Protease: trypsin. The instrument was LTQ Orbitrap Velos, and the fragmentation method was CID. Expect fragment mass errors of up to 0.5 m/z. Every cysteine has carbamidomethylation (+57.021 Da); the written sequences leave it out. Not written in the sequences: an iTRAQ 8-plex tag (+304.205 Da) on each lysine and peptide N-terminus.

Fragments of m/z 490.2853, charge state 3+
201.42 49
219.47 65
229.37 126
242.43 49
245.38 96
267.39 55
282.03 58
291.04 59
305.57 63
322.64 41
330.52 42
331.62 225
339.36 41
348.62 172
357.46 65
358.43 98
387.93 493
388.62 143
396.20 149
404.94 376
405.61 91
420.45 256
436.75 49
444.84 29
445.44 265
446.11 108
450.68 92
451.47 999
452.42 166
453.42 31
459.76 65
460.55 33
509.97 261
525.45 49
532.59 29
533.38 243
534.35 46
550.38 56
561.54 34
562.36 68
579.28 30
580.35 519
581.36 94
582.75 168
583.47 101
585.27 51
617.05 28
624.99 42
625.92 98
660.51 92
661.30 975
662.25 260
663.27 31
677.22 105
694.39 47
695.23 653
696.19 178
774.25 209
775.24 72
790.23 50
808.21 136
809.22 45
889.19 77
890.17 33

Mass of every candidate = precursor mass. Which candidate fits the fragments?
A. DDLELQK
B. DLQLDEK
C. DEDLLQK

Best fit: B
b and y ions matched to peaks: 5 for A, 13 for B and 6 for C.

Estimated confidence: very strong, 99%
Peak labels: b4++ = 387.93, y4++ = 404.94, b5++ = 445.44, y1 = 451.47, y1 13C = 452.42, b6++ = 509.97, y6++ = 525.45, b2 = 533.38, b2 13C = 534.35, y2-H2O = 562.36, y2 = 580.35, y2 13C = 581.36, b3 = 661.30, b3 13C = 662.25, y3 = 695.23, y3 13C = 696.19, b4 = 774.25, b4 13C = 775.24